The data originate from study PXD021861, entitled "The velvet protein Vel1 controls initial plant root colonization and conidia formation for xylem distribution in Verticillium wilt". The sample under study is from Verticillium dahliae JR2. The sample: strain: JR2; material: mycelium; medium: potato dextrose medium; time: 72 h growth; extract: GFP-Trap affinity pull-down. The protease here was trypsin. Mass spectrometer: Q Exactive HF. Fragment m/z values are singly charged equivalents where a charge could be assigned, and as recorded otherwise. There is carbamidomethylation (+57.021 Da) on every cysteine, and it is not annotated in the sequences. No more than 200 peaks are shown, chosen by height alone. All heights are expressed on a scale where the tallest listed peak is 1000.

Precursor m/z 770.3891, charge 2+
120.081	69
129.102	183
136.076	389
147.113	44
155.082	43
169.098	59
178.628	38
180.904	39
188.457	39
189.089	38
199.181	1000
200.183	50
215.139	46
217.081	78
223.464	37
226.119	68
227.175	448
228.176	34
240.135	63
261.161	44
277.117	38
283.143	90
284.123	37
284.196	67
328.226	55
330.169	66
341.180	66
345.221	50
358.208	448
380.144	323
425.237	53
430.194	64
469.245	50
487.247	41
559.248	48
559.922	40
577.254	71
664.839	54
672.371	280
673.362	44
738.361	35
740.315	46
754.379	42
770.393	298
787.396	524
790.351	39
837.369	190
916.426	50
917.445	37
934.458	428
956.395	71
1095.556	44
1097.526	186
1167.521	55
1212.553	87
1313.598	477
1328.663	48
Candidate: LITDYFN(deam)GKEPNK
Match confidence: 0.80
Runners-up: something else 0.20
Observed mass: 1538.764 Da
Fragment ions: immonium F = 120.08, y1-H2O = 129.10, immonium Y = 136.08, y1 = 147.11, TD-CO internal = 189.09, a2 = 199.18, a2 isotope = 200.18, IT internal = 215.14, TD internal = 217.08, b2 = 227.18, b2 isotope = 228.18, b3 = 328.23, y3-NH3 = 341.18, y3 = 358.21, TDY internal = 380.14, b4-H2O = 425.24, N(deam)GKE internal = 430.19, y4-H2O = 469.25, y4 = 487.25, y6 = 672.37, precursor++ = 770.39, y7 = 787.40, y8-NH3 = 917.45, y8 = 934.46, y9 = 1097.53, y10 = 1212.55, y11 = 1313.60